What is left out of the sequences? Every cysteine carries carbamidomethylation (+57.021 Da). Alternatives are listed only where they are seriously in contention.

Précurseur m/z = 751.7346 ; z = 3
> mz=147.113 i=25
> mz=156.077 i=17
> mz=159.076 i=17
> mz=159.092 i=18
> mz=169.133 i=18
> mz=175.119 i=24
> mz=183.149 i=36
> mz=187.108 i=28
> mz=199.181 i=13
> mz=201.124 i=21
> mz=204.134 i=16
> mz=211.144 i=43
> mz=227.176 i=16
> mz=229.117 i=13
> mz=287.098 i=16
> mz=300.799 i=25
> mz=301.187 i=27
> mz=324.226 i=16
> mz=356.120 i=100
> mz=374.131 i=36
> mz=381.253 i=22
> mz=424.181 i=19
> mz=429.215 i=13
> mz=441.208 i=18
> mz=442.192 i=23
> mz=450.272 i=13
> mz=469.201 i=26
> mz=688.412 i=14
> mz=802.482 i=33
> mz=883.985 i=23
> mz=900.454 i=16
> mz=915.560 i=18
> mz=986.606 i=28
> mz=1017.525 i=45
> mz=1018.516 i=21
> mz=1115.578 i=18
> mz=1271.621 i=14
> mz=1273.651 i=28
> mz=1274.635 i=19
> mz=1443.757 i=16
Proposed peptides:
#1 DGNSIPIIGLGTYSDPRPVPGK, probable, 90%
PTMs: none; Formula: C100H161N27O32; Error: +0.8 ppm; Explained intensity: 39%; Backbone bonds with an ion: 9 of 21; Source protein: Aldo-keto reductase family 1 member D1 (Akr1d1, P31210); Residues: 14-35; Organism: Rattus norvegicus; Peptide ends: one end was not made by the enzyme; Order taken from the database: D1-N3, P6-I8, G9-L10, G11-T12, Y13-V19
Explained peaks:
y1 147.11
y2 204.13
y3 301.19
y10 1115.58
y12 1273.65
y14 1443.76
y17^2 883.99
b3 287.10
b4 374.13
y2-NH3 187.11
b4-H2O 356.12
b5-H2O 469.20
internal IPI 324.23

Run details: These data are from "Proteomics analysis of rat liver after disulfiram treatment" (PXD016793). Organism of origin: Rattus norvegicus. Sample details: strain: Sprague-Dawley; material: liver; treatment: disulfiram; dose: 100 mg/kg body weight; medium: standard diet; time: 12 weeks. Proteolytic enzyme: trypsin. Run on Q Exactive, fragmented with HCD.